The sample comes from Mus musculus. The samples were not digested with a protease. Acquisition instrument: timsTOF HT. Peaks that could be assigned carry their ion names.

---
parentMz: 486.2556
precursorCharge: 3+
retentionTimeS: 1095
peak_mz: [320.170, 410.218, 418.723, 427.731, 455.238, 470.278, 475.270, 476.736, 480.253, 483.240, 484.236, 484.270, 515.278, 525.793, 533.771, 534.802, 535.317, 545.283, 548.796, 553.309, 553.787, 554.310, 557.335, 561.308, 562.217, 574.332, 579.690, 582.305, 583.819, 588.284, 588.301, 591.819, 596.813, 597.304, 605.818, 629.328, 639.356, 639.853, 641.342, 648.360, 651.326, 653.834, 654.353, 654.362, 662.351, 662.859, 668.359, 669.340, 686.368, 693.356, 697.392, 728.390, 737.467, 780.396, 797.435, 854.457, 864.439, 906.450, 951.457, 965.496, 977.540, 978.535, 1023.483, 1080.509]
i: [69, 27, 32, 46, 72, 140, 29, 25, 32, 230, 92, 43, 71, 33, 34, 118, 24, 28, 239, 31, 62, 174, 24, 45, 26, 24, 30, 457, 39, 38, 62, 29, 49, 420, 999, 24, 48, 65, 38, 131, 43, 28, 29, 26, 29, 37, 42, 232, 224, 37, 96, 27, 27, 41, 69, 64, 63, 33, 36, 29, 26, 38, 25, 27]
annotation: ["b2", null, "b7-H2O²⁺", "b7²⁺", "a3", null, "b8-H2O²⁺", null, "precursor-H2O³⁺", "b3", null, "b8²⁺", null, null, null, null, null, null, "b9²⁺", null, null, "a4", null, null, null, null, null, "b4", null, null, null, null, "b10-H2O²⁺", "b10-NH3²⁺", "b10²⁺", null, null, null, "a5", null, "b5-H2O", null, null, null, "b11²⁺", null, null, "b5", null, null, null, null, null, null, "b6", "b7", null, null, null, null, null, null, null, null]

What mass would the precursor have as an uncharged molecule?
Result 1455.745 Da; calc: (m/z − 1.00728) × 3.

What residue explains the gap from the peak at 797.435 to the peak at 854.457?
Gap 57.022: glycine (G), residue mass 57.021.

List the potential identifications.
RYYVSKGLENID
Confidence: 0.99

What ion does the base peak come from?
m/z 605.818 represents b10²⁺, namely the first 10 residues (RYYVSKGLEN), charge 2+.

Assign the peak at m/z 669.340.
The peak at m/z 669.340 is b5: the first 5 residues (RYYVS), charge 1+.

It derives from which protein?
NADH dehydrogenase [ubiquinone] 1 alpha subcomplex subunit 1 (Ndufa1, O35683), residues 59 to 70.

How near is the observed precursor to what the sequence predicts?
The calculated m/z is 486.2525, so the error is +6.3 ppm.